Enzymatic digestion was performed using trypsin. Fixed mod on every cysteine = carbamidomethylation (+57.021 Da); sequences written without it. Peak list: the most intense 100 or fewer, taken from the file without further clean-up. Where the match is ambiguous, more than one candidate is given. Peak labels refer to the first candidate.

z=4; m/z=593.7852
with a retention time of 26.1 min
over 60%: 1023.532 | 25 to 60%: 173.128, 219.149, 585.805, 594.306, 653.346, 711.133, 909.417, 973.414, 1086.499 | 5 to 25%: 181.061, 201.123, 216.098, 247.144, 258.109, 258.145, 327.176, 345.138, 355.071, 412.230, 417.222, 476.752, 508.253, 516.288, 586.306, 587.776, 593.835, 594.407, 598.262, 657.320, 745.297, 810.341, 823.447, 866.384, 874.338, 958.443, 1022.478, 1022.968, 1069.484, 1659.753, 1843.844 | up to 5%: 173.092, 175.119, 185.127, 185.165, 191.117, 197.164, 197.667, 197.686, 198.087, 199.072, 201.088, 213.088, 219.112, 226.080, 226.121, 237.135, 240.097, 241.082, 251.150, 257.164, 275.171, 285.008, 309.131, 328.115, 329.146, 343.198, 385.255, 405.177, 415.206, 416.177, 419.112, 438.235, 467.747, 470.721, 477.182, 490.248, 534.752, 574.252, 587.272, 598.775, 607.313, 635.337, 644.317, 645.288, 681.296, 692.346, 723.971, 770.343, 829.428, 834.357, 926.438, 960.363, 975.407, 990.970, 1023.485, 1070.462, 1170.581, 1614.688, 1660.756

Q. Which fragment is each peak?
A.
275.171,y(2) +QK
438.235,y(3) +Y
598.262,y(4) +C
745.297,y(5) +M(ox)
874.338,y(6) +E
973.414,y(7) +V
1086.499,y(8) +I
1659.753,y(13)
1843.844,y(15) +LA
1022.478,y(17)^2 +EA
201.123,b(2) +LS
258.145,y(2)-17
810.341,y(6)-64
909.417,y(7)-64
1069.484,y(8)-17
534.752,y(8)-18^2
598.775,y(9)-18^2
173.128,a(2)
309.131,internal HGN
329.146,internal QEA
345.138,internal SQE
416.177,internal SQEA
1660.756,y(13) M+1

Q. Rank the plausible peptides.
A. LSQEALAHGNHQIVEM(ox)CYQK
Assignment confidence: 99%